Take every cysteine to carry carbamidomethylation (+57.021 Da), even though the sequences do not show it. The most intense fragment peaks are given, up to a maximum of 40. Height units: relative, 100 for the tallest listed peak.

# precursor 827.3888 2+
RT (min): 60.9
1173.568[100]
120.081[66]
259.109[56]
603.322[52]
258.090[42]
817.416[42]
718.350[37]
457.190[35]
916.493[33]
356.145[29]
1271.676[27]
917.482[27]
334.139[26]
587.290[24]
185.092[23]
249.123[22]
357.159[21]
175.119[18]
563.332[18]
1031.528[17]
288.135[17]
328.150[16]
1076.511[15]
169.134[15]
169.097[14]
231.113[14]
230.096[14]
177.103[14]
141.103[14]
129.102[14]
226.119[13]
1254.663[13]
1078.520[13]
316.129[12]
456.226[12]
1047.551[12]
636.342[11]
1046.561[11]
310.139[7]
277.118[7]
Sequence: EFGFPCVVDAQGATR
Certainty: very strong
Chemical formula: C72H108N20O23S
Precursor mass error: +0.8 ppm
Protein: Uncharacterized protein Rv2047c (Rv2047c, P9WIH5)
Position in protein: 803-817
Observed mass: 1652.763 Da
What each peak is: 1173.568 y11+ | 120.081 Imm-F | 259.109 b2-H2O+ | 603.322 y6+ | 258.090 PC internal | 817.416 y8+ | 718.350 y7+ | 916.493 y9+ | 917.482 y9+ M+1 | 334.139 b3+ | 587.290 y11++ | 249.123 a2+ | 357.159 PCV internal | 175.119 y1+ | 1076.511 y10+ | 230.096 PC-CO internal | 316.129 b3-H2O+ | 456.226 PCVV internal | 277.118 b2+

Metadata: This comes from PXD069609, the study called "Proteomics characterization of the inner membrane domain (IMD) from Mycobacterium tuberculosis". Organism(s): Mycobacterium tuberculosis TBR27. Experimental condition: material: inner membrane domain fraction; medium: Middlebrook 7H9 with OADC. The proteins were cleaved with trypsin. MS instrument: Q Exactive.